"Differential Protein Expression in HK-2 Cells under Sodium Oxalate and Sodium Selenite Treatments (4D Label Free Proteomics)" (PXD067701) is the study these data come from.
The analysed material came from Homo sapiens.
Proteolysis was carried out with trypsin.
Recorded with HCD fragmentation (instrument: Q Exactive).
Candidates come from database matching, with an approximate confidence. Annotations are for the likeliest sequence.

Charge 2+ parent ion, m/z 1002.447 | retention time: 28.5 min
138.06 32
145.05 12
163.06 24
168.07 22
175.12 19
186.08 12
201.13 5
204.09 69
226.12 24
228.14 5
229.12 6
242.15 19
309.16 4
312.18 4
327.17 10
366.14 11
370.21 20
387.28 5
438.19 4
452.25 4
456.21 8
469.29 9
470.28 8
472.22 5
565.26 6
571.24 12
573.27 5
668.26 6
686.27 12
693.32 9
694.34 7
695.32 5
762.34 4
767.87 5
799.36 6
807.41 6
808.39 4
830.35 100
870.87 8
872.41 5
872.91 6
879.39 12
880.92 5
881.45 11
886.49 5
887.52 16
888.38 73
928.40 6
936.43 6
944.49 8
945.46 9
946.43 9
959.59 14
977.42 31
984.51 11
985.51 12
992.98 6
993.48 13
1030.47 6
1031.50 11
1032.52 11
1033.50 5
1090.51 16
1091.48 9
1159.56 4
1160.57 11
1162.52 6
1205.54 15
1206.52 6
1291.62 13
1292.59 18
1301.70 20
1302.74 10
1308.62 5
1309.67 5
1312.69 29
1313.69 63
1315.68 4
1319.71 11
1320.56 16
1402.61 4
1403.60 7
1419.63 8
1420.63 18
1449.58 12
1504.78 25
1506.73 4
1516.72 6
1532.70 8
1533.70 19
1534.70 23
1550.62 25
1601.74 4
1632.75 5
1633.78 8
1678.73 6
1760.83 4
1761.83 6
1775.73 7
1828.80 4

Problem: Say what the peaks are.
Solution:
175.12,y1
312.18,y2
472.22,y3
573.27,y4
830.35,y6
977.42,y7
1090.51,y8
1205.54,y9
1320.56,y10
1449.58,y11
1678.73,y13
1775.73,y14
888.38,y14²⁺
229.12,b2
799.36,b7
1532.70,b13
879.39,y14-H2O²⁺
201.13,a2
309.16,int PQT-H2O
327.17,int PQT
456.21,int EPQT
571.24,int PQTED
686.27,int PQTEDD

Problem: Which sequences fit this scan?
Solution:
  VEPQTEDDLFPC[Carbamidomethyl]TC[Carbamidomethyl]HR (confidence 0.99)

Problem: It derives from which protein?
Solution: Protein O-glucosyltransferase 2 (POGLUT2, Q6UW63), residues 480 to 495.

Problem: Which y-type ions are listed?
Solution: y1, y2, y3, y4, y6, y7, y8, y9, y10, y11, y13 and y14.